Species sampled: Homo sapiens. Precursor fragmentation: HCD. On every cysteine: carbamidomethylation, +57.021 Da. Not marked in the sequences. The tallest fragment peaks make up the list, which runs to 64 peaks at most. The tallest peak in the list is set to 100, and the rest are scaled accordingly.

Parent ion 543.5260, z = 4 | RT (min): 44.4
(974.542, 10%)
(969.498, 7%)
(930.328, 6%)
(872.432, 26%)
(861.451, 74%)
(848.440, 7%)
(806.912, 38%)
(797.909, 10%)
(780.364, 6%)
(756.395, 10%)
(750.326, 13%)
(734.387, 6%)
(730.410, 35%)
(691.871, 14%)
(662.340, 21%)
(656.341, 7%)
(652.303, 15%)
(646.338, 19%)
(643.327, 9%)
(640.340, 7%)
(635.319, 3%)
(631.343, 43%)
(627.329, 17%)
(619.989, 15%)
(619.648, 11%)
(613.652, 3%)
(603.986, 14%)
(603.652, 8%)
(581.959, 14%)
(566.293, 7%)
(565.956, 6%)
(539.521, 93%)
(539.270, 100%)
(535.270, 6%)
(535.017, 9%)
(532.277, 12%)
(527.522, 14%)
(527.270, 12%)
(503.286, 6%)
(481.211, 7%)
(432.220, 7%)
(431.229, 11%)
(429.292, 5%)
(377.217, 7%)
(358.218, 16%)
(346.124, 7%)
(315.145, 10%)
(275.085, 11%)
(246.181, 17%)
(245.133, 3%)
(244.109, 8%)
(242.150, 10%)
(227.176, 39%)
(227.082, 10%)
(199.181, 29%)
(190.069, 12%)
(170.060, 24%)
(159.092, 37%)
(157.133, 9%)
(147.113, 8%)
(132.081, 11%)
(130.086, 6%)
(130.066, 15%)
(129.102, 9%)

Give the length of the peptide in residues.
Number of residues: 19.

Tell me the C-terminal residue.
Residue: lysine (K).

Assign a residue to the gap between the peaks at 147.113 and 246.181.
The residue mass of valine (V) is 99.068, which matches the gap of 99.068.

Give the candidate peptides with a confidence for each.
1. WGAIMTEADKVSELHQEVK (very strong, 99%)

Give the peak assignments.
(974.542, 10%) ?
(969.498, 7%) y_8
(930.328, 6%) ?
(872.432, 26%) y_15^2
(861.451, 74%) ?
(848.440, 7%) ?
(806.912, 38%) y_14^2
(797.909, 10%) y_14-H2O^2
(780.364, 6%) ?
(756.395, 10%) y_13^2
(750.326, 13%) ?
(734.387, 6%) ?
(730.410, 35%) ?
(691.871, 14%) y_12^2
(662.340, 21%) y_18^3
(656.341, 7%) ?
(652.303, 15%) ?
(646.338, 19%) ?
(643.327, 9%) y_17^3
(640.340, 7%) y_5
(635.319, 3%) ?
(631.343, 43%) ?
(627.329, 17%) ?
(619.989, 15%) y_16^3 13C
(619.648, 11%) y_16^3
(613.652, 3%) ?
(603.986, 14%) ?
(603.652, 8%) ?
(581.959, 14%) y_15^3
(566.293, 7%) ?
(565.956, 6%) ?
(539.521, 93%) prec-NH3^4 13C
(539.270, 100%) prec-NH3^4
(535.270, 6%) ?
(535.017, 9%) ?
(532.277, 12%) ?
(527.522, 14%) ?
(527.270, 12%) ?
(503.286, 6%) y_4
(481.211, 7%) ?
(432.220, 7%) ?
(431.229, 11%) ?
(429.292, 5%) ?
(377.217, 7%) y_6^2
(358.218, 16%) ?
(346.124, 7%) ?
(315.145, 10%) b_3
(275.085, 11%) ?
(246.181, 17%) y_2
(245.133, 3%) ?
(244.109, 8%) b_2
(242.150, 10%) internal GAI
(227.176, 39%) ?
(227.082, 10%) ?
(199.181, 29%) ?
(190.069, 12%) ?
(170.060, 24%) ?
(159.092, 37%) imm(W)
(157.133, 9%) ?
(147.113, 8%) y_1
(132.081, 11%) ?
(130.086, 6%) y_1-NH3
(130.066, 15%) ?
(129.102, 9%) y_1-H2O

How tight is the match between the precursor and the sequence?
The theoretical m/z is 543.5255, which gives an error of +0.9 ppm.

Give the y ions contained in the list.
y1, y2, y4, y5, y6, y8, y12, y13, y14, y15, y16, y17 and y18.

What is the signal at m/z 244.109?
Ion b_2 is the peak at m/z 244.109: the first 2 residues (WG), charge 1+.